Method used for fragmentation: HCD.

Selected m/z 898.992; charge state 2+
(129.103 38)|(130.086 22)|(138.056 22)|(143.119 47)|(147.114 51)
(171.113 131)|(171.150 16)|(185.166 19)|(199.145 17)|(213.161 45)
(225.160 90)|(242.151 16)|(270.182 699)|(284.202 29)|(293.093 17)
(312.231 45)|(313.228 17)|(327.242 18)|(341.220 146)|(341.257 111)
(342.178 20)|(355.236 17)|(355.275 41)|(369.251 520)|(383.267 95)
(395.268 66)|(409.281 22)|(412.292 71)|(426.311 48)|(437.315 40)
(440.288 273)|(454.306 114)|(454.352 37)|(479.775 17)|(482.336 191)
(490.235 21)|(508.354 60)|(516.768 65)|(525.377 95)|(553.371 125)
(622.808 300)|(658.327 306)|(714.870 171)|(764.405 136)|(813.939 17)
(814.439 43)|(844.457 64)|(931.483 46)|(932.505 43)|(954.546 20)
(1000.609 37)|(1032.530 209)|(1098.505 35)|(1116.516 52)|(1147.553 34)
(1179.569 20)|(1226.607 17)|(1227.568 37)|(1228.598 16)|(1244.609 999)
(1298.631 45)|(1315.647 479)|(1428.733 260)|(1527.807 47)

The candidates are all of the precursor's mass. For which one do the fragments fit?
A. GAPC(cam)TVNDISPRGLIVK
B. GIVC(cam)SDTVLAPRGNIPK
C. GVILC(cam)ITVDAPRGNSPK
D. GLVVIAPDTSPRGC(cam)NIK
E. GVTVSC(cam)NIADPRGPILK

D, which is GLVVIAPDTSPRGC(cam)NIK. Matching the b and y ions to the spectrum gives 1 for A, 6 for B, 5 for C, 20 for D and 1 for E.

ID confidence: near certain
Matched peaks:
* 129.103 = y1-18
* 130.086 = y1-17
* 143.119 = a2
* 147.114 = y1
* 171.113 = b2
* 171.150 = VV-28 internal
* 185.166 = LV-28 internal
* 199.145 = VV internal
* 213.161 = LV internal
* 270.182 = b3
* 312.231 = LVV internal
* 341.257 = a4
* 369.251 = b4
* 383.267 = VVIA internal
* 482.336 = b5
* 516.768 = y9^2
* 525.377 = a6
* 553.371 = b6
* 622.808 = y11^2
* 658.327 = y12^2
* 714.870 = y13^2
* 764.405 = y14^2
* 813.939 = y15^2
* 844.457 = y7
* 931.483 = y8
* 1032.530 = y9
* 1147.553 = y10
* 1226.607 = y11-18
* 1244.609 = y11
* 1298.631 = y12-17
* 1315.647 = y12
* 1428.733 = y13
* 1527.807 = y14